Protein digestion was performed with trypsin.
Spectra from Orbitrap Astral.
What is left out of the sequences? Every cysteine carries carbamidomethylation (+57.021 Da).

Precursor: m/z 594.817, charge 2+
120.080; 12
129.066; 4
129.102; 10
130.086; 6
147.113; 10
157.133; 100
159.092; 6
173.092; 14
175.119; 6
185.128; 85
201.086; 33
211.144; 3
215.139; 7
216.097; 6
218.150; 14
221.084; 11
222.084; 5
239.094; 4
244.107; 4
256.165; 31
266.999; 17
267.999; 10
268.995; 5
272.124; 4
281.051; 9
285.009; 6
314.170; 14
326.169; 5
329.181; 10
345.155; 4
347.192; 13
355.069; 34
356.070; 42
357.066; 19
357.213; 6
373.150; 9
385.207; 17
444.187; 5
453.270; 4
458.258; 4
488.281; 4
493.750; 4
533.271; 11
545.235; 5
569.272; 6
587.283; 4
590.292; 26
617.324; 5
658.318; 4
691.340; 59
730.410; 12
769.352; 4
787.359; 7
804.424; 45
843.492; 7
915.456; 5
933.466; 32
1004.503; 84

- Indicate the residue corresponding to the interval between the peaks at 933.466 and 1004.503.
  The gap amounts to 71.037; the matching residue is alanine (A) at residue mass 71.037.

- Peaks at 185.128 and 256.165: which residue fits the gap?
  Subtraction gives 71.037, which matches the residue mass of alanine (A) (71.037).

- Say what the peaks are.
  147.11 [y1], 218.15 [y2], 347.19 [y3], 533.27 [y4], 590.29 [y5], 691.34 [y6], 804.42 [y7], 933.47 [y8], 1004.50 [y9], 185.13 [b2], 256.17 [b3], 385.21 [b4], 129.10 [y1-H2O], 130.09 [y1-NH3], 329.18 [y3-H2O], 915.46 [y8-H2O], 493.75 [y9-H2O^2+], 157.13 [a2], 357.21 [a4], 173.09 [internal-AE-CO], 201.09 [internal-AE], 215.14 [internal-LT], 244.11 [internal-GW], 314.17 [internal-LAE], 345.16 [internal-TGW], 373.15 [internal-GWE], 444.19 [internal-GWEA], 159.09 [imm(W)]

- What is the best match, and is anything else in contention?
  ALAELTGWEAK - very strong

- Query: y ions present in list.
  y1, y2, y3, y4, y5, y6, y7, y8 and y9.

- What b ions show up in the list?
  b2, b3 and b4.